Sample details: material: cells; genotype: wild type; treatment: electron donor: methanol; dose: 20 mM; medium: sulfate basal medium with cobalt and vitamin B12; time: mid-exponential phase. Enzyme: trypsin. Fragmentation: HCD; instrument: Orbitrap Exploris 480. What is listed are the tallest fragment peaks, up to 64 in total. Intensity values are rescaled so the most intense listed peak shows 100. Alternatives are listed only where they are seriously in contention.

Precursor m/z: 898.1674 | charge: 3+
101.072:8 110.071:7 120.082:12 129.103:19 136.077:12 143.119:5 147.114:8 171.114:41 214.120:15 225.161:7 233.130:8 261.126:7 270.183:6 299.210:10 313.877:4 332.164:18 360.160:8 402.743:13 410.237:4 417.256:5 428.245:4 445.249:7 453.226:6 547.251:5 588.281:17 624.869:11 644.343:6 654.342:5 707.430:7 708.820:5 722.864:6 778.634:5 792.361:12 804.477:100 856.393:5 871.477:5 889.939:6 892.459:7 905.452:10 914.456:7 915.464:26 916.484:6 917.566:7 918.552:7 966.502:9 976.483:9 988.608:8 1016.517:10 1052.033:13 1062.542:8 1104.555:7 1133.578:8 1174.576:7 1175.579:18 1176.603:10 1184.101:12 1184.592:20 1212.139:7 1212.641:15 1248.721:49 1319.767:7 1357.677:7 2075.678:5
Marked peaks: 101.07 (imm Q); 110.07 (imm H); 120.08 (imm F); 129.10 (y(1)-H2O); 136.08 (imm Y); 143.12 (a(2)); 147.11 (y(1)); 171.11 (b(2)); 233.13 (internal PY-CO); 261.13 (internal PY); 270.18 (b(3)); 332.16 (internal APY); 360.16 (internal PFD); 402.74 (y(8)^2); 417.26 (internal VGFL); 445.25 (internal PYAL); 624.87 (y(12)^2); 707.43 (y(7)); 804.48 (y(8)); 914.46 (b(9)); 917.57 (y(9)); 988.61 (y(10)); 1212.14 (y(23)^2); 1212.64 (y(23)^2 M+1); 1248.72 (y(12)); 1319.77 (y(13))
Candidate peptides:
1) VAVPFDEVGFLAQAPYALPPAHGVVK (90%)
Chemical formula: C129H194N30O33
Monoisotopic mass: 2691.4425 Da
Precursor error: +14.1 ppm
Explained intensity: 55%
Protein: Histidine kinase (C3Y92_19755, A0A4V0YRC8)
Neutral mass: 2691.480 Da
Residues the ladder does not order: V1-A2, P4-G9, F10-Q13, P15-Y16, P20-V25